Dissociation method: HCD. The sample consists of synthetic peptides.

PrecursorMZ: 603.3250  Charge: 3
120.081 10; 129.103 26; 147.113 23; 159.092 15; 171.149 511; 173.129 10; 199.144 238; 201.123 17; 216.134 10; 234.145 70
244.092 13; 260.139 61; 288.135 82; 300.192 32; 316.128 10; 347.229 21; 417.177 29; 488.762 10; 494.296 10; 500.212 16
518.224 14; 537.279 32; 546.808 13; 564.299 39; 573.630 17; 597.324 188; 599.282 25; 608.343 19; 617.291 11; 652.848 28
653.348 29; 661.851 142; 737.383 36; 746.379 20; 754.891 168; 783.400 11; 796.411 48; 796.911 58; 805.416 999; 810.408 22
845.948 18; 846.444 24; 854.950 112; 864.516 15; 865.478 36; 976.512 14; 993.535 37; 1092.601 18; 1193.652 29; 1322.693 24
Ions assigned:
y1 +K	147.113
y2 +S	234.145
y3 +L	347.229
y4 +F	494.296
y5 +N	608.343
y6 +E	737.383
y7 +K	865.478
y8 +Q	993.535
y9 +V	1092.601
y9 2+	546.808
y10 +T	1193.652
y10 2+	597.324
y11 +E	1322.693
y11 2+	661.851
y12 2+ +W	754.891
y13 2+ +T	805.416
y13 3+	537.279
y14 2+ +V	854.950
b2 +VV	199.144
b3 +T	300.192
y1-H2O	129.103
y2-H2O	216.134
y8-NH3	976.512
y8-NH3 2+	488.762
y11-H2O 2+	652.848
y12-NH3 2+	746.379
y13-H2O 2+	796.411
y14-H2O 2+	845.948
a2	171.149
internal-VT-CO	173.129
internal-VT	201.123
internal-EN	244.092
internal-TW-CO	260.139
internal-TW	288.135
internal-WE	316.128
internal-TWE	417.177
internal-TWET	518.224
Imm-F	120.081
Imm-W	159.092
y11-H2O 2+ iso1	653.348
y13-H2O 2+ iso1	796.911
y14-H2O 2+ iso1	846.444
Putative peptide: VVTWETVQKENFLSK
Match confidence: 99%
Modified residues: none
Molecular formula: C83H130N20O25
Monoisotopic mass: 1806.9516 Da
Mass error: +0.9 ppm
Order taken from the database: none